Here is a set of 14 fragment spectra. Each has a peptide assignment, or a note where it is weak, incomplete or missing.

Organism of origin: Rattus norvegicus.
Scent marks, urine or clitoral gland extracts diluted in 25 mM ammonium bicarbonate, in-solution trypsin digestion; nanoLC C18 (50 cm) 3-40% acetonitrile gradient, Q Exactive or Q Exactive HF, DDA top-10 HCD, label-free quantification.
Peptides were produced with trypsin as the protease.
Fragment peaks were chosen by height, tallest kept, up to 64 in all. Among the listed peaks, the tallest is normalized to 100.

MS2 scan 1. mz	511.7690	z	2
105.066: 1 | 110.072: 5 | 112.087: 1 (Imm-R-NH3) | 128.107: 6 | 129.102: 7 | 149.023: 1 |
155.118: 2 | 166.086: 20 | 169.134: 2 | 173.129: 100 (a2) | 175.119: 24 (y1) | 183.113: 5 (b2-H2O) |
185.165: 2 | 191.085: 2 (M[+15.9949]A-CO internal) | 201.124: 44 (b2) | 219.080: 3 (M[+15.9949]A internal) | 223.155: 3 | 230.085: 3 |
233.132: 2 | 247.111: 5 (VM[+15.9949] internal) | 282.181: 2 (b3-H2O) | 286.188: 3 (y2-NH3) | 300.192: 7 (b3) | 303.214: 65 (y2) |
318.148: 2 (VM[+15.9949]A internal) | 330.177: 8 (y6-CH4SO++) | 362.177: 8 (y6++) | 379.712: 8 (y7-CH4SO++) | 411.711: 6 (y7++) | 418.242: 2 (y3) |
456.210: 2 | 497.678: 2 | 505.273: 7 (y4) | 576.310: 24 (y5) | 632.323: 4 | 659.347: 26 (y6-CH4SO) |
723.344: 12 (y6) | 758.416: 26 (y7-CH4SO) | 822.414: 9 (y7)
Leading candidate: SIVM[+15.9949]ASDKR
Conf.: very strong, 99%

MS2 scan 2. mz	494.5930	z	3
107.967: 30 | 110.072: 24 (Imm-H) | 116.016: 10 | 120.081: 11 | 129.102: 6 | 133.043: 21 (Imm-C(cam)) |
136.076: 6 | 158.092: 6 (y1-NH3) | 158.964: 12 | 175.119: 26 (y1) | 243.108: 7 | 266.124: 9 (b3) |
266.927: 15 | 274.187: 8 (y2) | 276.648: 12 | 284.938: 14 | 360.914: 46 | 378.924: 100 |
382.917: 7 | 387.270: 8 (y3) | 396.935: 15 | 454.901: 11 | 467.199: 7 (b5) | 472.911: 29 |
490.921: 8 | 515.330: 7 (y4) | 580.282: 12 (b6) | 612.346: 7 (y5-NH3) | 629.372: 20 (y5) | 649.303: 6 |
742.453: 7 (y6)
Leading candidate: GAHSNLC[+57.0215]INQIVR
Conf.: strong, 85%
Alternatives: GAHSNLC[+57.0215]INQLVR, very weak, 10%

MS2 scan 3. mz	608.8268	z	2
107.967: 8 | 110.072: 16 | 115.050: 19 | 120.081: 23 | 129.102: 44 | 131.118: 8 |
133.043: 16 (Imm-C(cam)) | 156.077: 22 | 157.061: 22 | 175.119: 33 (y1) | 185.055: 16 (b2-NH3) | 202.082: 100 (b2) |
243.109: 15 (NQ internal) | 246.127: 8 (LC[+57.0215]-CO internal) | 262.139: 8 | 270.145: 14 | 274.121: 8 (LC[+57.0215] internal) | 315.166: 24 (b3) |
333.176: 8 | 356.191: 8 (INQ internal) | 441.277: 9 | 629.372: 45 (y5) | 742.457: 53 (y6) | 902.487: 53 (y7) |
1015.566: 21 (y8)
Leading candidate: SNLC[+57.0215]INQIVR
Conf.: strong, 85%
Alternatives: SNLC[+57.0215]INQLVR, very weak, 10%

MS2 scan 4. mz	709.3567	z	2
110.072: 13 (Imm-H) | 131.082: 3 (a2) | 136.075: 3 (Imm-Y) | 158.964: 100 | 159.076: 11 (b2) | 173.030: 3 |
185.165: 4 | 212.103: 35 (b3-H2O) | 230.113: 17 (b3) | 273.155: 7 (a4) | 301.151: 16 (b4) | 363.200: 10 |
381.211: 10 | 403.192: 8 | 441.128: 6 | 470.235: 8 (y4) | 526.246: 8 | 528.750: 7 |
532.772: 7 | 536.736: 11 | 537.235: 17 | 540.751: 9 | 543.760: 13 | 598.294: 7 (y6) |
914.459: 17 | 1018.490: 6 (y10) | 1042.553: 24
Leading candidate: ASAAVGLSYGAHSNL
Conf.: strong, 90%

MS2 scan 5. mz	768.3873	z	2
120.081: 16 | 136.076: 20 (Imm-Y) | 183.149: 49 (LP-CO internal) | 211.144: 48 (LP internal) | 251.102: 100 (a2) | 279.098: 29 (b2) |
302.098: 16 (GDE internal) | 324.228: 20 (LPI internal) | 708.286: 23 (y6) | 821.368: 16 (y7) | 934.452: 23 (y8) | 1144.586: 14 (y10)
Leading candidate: DYLPILLGDEMQ[+0.9840]K
Conf.: moderate, 80%

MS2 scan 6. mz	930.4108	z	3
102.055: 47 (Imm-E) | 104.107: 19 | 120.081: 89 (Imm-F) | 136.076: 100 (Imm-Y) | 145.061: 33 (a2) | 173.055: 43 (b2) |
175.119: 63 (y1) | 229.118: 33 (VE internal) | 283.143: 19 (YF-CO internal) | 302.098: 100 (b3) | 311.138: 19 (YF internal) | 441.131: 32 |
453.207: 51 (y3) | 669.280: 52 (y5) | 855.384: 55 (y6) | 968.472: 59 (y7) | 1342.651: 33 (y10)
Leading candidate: DGEYFVEYDGGNTFNILK[+58.0055]TDYDR
Conf.: weak, 40%

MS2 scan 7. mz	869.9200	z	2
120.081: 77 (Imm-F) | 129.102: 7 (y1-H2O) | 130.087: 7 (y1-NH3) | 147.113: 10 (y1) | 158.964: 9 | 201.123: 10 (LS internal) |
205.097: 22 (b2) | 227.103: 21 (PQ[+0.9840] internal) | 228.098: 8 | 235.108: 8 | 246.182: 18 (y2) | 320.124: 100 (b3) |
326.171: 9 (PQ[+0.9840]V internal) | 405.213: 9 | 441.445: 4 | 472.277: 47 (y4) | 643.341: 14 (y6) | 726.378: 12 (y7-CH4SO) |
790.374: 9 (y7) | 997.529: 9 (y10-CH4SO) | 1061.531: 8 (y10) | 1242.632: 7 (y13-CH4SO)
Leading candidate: FGDLSSASAIM[+15.9949]GNPQ[+0.9840]VK
Conf.: very strong, 98%

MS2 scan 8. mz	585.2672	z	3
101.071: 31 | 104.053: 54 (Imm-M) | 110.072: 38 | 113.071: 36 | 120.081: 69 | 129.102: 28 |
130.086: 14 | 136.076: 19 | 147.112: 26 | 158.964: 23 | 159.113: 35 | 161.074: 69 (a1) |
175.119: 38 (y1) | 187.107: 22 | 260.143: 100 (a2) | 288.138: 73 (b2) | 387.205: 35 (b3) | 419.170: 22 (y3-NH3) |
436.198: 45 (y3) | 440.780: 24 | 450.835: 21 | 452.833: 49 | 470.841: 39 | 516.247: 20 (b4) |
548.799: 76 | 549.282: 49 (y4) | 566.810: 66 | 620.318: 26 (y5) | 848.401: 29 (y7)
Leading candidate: [+57.0215]-MVVEC[+57.0215]VMNNAIC[+57.0215]TR
Conf.: moderate, 70%

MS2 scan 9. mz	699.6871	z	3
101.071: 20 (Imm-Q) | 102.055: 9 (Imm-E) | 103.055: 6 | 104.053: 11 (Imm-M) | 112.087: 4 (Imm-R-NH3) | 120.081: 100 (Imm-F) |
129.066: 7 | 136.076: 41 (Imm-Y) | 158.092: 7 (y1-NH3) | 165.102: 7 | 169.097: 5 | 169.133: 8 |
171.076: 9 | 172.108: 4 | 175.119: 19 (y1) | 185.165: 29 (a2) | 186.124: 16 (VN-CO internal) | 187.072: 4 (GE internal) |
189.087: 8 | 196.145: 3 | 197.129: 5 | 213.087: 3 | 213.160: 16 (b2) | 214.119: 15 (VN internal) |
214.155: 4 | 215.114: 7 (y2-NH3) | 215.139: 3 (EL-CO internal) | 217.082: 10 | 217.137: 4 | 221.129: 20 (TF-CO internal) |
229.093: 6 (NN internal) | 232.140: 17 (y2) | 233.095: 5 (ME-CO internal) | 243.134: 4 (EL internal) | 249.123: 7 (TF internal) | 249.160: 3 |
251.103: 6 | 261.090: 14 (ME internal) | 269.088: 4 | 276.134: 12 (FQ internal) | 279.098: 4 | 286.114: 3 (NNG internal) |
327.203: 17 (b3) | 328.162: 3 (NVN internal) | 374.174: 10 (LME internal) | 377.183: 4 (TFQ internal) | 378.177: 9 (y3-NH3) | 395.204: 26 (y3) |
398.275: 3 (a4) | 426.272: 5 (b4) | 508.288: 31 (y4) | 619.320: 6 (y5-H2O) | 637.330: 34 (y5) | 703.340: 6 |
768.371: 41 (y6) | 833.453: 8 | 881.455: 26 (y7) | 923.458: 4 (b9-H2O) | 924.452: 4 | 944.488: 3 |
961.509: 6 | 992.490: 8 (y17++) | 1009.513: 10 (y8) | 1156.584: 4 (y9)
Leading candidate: LVNVNNGETFQLMELYGR
Conf.: very strong, 99%

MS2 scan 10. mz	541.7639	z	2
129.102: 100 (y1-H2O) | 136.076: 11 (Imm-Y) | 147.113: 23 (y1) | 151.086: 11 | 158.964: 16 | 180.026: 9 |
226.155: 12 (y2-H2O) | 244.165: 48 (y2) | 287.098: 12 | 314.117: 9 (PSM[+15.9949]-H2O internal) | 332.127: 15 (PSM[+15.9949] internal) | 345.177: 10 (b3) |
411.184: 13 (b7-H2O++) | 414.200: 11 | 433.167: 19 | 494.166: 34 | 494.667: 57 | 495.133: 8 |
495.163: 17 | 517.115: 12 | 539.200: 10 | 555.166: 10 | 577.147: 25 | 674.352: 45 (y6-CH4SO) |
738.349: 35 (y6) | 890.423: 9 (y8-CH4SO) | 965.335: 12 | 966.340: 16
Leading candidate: KTDPSM[+15.9949]YPK
Conf.: moderate, 65%

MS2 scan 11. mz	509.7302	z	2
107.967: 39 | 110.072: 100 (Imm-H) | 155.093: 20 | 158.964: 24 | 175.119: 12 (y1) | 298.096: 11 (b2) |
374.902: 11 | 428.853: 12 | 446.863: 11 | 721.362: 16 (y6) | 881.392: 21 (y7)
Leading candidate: HC[+57.0215]WSVSSR
Conf.: strong, 85%

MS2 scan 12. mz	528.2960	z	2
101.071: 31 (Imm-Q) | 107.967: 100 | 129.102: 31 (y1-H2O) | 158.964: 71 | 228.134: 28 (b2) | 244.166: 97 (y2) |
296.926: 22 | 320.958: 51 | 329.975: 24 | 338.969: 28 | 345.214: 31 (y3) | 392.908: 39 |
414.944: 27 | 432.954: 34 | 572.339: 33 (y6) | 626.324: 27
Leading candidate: LNQQGAVTPK
Conf.: strong, 90%

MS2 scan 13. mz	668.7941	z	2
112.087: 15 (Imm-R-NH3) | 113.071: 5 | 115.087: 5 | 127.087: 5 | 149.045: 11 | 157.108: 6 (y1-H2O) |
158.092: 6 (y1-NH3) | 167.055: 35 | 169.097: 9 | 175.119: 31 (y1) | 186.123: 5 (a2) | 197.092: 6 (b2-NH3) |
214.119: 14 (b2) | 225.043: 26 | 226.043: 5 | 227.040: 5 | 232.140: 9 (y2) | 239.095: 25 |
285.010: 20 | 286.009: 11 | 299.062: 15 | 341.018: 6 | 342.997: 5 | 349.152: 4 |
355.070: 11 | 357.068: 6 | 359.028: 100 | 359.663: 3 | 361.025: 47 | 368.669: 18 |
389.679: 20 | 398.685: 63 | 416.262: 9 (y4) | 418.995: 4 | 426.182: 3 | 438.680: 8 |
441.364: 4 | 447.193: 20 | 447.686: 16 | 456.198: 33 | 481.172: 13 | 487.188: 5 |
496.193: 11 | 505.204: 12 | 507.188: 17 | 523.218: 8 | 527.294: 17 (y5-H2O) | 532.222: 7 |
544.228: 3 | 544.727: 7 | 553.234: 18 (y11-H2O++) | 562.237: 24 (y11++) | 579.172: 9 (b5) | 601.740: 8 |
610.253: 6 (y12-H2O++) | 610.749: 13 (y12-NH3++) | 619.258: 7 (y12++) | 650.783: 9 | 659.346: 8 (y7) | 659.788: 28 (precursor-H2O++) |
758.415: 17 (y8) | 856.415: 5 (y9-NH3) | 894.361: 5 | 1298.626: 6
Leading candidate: VNPDDVGGEALGR + a calcium ion in place of two protons (+37.947 Da) (site open)
Conf.: strong, 90%

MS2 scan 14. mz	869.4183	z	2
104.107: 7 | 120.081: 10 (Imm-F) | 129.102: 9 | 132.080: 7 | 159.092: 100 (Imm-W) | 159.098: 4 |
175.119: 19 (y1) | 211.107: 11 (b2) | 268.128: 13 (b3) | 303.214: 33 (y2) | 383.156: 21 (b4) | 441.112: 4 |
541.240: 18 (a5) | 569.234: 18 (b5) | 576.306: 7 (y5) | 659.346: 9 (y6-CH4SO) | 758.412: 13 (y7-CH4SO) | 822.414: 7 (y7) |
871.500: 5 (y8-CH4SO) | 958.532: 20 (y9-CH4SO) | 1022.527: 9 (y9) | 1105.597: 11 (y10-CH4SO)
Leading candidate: LN[-17.0265]GDWFSIVM[+15.9949]ASDKR
Conf.: moderate, 75%